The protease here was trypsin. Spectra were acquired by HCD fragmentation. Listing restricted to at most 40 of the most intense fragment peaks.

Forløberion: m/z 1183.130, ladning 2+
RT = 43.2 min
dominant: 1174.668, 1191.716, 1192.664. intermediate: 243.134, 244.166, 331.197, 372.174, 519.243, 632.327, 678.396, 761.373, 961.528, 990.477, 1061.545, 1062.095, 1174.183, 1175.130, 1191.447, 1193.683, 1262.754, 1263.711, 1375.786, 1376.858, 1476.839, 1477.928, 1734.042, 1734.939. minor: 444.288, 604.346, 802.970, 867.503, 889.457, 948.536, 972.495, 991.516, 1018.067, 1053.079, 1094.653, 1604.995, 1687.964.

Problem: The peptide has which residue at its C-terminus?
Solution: Lysine, i.e. K.

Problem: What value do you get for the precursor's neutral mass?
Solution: In daltons, 2364.245, from (m/z − 1.00728) × 2.

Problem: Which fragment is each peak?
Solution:
244.166 → y2 +PK
331.197 → y3 +S
444.288 → y4 +L
678.396 → y6 +PH
1375.786 → y12
1476.839 → y13 +T
243.134 → b2 +IE
372.174 → b3 +E
519.243 → b4 +F
632.327 → b5 +L
761.373 → b6 +E
990.477 → b8 +QT
1061.545 → b18++
1053.079 → y18-H2O++

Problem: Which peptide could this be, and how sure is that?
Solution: IEEFLEQTLAPPRYPHLSPK (99%)

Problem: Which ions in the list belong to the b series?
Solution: b2, b3, b4, b5, b6, b8 and b18.

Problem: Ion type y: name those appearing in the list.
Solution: y2, y3, y4, y6, y12 and y13.